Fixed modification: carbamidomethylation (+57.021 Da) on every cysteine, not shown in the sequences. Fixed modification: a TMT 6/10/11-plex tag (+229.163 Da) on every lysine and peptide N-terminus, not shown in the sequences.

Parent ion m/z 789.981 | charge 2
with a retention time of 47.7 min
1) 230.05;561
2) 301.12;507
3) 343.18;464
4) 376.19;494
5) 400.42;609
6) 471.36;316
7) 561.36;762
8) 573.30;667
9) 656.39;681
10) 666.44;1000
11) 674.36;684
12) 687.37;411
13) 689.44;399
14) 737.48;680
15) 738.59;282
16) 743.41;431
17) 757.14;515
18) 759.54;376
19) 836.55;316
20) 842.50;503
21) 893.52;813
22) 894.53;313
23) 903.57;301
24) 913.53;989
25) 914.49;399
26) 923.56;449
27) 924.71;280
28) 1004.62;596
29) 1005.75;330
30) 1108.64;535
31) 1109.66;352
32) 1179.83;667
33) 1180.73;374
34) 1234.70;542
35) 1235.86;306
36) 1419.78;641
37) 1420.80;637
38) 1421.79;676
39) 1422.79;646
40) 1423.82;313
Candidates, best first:
1. AVAGQSVAPPIIAR, 99%
PTMs: only the fixed ones
Calculated mass: 1577.9456 Da
Explained intensity: 45%
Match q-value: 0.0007
Observed mass: 1577.947 Da
Peak labels: y6 666.44, y7 737.48, y8 836.55, y9 923.56, y11 1108.64, y12 1179.83, b1 301.12, b2 400.42, b3 471.36, b5 656.39, b6 743.41, b7 842.50, b8 913.53, y7 M+1 738.59, b8 M+1 914.49, y9 M+1 924.71, y11 M+1 1109.66, y12 M+1 1180.73

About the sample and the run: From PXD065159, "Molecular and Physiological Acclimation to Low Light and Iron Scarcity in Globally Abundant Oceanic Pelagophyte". The biological source of the sample is Pelagomonas calceolata. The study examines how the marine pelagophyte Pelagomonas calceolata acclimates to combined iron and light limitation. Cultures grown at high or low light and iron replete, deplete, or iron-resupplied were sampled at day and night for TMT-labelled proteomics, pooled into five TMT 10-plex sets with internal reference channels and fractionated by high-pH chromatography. Conditions of this sample: strain: CCMP1756; material: cells; medium: Aquil synthetic seawater; mixed conditions: iron replete, deplete and resupply at high and low light, day and night, plus pooled reference; fraction: 3. Proteins were proteolysed with trypsin. MS2 spectra: CID, acquired on LTQ Orbitrap Velos. MS2 resolution: low (0.5 m/z tolerance).